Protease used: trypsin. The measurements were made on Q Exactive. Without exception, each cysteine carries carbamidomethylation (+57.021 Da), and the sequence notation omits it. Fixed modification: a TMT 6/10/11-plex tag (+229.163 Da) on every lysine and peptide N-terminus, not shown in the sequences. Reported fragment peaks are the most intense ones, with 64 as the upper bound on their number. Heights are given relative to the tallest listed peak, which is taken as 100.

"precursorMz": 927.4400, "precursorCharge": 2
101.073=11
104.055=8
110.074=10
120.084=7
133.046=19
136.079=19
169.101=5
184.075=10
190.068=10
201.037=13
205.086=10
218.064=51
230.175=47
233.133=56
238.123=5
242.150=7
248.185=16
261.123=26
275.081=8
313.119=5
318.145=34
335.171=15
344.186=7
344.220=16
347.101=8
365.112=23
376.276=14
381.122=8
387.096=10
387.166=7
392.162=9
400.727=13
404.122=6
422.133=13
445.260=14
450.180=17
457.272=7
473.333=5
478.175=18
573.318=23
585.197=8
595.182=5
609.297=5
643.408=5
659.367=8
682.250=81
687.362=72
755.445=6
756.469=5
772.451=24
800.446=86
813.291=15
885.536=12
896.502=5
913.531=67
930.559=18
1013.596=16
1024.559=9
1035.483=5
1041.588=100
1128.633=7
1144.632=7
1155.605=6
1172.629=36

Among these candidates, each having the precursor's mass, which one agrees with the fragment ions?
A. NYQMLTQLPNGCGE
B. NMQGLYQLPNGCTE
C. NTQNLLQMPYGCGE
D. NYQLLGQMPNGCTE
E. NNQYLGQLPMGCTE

Candidate C.

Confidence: 99%
Identified fragments:
- 365.11: y3 +CGE
- 422.13: y4 +G
- 585.20: y5 +Y
- 682.25: y6 +P
- 813.29: y7 +M
- 445.26: b2 +NT
- 573.32: b3 +Q
- 687.36: b4 +N
- 800.45: b5 +L
- 913.53: b6 +L
- 1041.59: b7 +Q
- 1172.63: b8 +M
- 347.10: y3-H2O
- 404.12: y4-H2O
- 896.50: b6-NH3
- 1024.56: b7-NH3
- 1155.61: b8-NH3
- 659.37: a4
- 772.45: a5
- 885.54: a6
- 1013.60: a7
- 1144.63: a8
- 242.15: int(LQ)
- 261.12: int(PY)
- 275.08: int(GCG)
- 318.15: int(PYG)
- 381.12: int(YGC)
- 392.16: int(MPY)
- 478.18: int(PYGC)